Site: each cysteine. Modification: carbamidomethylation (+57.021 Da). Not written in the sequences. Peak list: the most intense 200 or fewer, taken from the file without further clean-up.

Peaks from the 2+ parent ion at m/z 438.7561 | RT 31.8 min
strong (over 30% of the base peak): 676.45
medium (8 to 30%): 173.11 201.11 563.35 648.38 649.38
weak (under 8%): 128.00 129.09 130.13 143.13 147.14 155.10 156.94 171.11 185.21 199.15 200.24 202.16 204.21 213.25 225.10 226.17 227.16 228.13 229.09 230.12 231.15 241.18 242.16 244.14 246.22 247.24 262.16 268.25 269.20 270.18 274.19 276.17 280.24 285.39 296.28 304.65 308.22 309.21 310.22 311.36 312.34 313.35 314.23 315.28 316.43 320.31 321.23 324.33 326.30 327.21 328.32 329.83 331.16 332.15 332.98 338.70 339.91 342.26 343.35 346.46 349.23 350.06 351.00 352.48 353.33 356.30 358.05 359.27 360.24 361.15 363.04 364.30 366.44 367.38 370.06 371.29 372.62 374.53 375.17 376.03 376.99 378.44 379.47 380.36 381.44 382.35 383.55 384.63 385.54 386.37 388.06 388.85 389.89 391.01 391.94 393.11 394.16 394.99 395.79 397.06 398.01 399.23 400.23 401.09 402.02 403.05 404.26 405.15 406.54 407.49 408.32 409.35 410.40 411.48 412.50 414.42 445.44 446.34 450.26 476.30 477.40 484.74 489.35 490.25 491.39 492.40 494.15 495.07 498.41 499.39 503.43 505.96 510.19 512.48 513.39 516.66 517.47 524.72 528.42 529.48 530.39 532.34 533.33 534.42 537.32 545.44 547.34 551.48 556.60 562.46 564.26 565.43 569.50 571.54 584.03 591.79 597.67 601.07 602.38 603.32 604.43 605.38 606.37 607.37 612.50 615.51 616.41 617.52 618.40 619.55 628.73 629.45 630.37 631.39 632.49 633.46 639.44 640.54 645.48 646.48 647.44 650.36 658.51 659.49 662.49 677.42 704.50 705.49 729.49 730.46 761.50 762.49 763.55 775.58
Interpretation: TVIITSDK (99%)
PTMs: none
Precursor mass error: +1.4 ppm
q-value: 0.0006
Taxon: Mesomycoplasma hyopneumoniae
Fragment annotation: a2+ at 173.11, b2+ at 201.11, b3+ at 314.23, y6++ at 338.70, y4+ at 450.26, y5+ at 563.35, y5+ 13C at 564.26, y6+ at 676.45, y6+ 13C at 677.42

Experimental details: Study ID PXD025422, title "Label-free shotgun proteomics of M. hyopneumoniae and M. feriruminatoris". The study covers Mesomycoplasma hyopneumoniae 232 and Mycoplasma feriruminatoris. Whole-proteome label-free shotgun comparison of a slow-growing mycoplasma (M. hyopneumoniae) and a fast-growing one (M. feriruminatoris) to study proteome features linked to growth rate. Cells of each species were grown in their own medium, lysed with urea or SDS buffer, with two biological replicates per condition and species. Sample details: strain: 232; material: cells; medium: Hayflick medium without glucose with 0.5% sodium pyruvate; time: 48 h growth. Proteins were subjected to digestion with trypsin. Acquisition details: instrument LTQ Orbitrap Velos, fragmentation CID. Fragment tolerance: 0.5 m/z.